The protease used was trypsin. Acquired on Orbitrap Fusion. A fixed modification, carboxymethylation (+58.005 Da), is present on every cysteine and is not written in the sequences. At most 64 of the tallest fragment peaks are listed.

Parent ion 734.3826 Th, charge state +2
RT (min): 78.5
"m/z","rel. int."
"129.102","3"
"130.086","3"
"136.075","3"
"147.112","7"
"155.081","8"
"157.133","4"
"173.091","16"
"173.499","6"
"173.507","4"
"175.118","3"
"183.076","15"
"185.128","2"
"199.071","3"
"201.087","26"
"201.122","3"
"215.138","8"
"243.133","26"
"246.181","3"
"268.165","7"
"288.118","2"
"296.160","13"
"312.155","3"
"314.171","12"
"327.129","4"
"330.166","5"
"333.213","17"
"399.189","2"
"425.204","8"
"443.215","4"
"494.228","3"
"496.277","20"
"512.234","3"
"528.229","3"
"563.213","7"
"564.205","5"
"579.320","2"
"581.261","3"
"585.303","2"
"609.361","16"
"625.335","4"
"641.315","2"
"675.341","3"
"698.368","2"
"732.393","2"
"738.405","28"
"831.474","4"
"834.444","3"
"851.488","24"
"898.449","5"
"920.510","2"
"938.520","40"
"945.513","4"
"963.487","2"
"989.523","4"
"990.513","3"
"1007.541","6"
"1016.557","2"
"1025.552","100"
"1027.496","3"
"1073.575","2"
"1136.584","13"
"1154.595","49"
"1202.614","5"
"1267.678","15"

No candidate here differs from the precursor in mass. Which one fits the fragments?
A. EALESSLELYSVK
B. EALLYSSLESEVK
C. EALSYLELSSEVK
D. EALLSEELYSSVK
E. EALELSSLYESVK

Chosen: A (EALESSLELYSVK).

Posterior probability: 99%
What each peak is: 129.102 y1-H2O | 130.086 y1-NH3 | 136.075 imm. Y | 147.112 y1 | 157.133 int(AL-CO) | 173.091 a2 | 183.076 b2-H2O | 185.128 int(AL) | 201.087 b2 | 201.122 int(SL) | 215.138 int(LE-CO) | 243.133 int(LE) | 246.181 y2 | 296.160 b3-H2O | 312.155 int(LES-H2O) | 314.171 b3 | 330.166 int(LES) | 333.213 y3 | 425.204 b4-H2O | 443.215 b4 | 496.277 y4 | 512.234 b5-H2O | 609.361 y5 | 625.335 y11-H2O++ | 738.405 y6 | 851.488 y7 | 920.510 y8-H2O | 938.520 y8 | 1007.541 y9-H2O | 1025.552 y9 | 1136.584 y10-H2O | 1154.595 y10 | 1267.678 y11